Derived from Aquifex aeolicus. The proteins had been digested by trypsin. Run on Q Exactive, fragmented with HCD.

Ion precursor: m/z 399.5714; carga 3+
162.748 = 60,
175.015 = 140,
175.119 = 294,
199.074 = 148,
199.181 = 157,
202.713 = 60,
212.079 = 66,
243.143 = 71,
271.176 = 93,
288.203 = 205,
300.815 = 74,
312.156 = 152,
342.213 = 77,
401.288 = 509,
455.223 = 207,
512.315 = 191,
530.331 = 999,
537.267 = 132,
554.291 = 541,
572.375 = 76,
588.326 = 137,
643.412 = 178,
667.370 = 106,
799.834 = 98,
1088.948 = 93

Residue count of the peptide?
Peptide length = 10 residues.

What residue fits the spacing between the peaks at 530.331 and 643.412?
The match is leucine or isoleucine (L/I): gap 113.081, residue mass 113.084.

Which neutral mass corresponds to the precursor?
1195.692 Da [(m/z − 1.00728) × 3].

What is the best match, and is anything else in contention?
KNPDVLELIR (prob. 99%)

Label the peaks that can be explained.
mz,ion
175.119,y1
243.143,b2
271.176,y2-NH3
288.203,y2
312.156,internal-PDV
401.288,y3
455.223,b4
512.315,y4-H2O
530.331,y4
537.267,b5-NH3
554.291,b5
643.412,y5
667.370,b6

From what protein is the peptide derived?
Argininosuccinate lyase (argH, O67383), residues 284 to 293.

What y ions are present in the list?
y1, y2, y3, y4 and y5.

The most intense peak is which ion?
The peak at m/z 530.331 is y4: the last 4 residues (ELIR), charge 1+.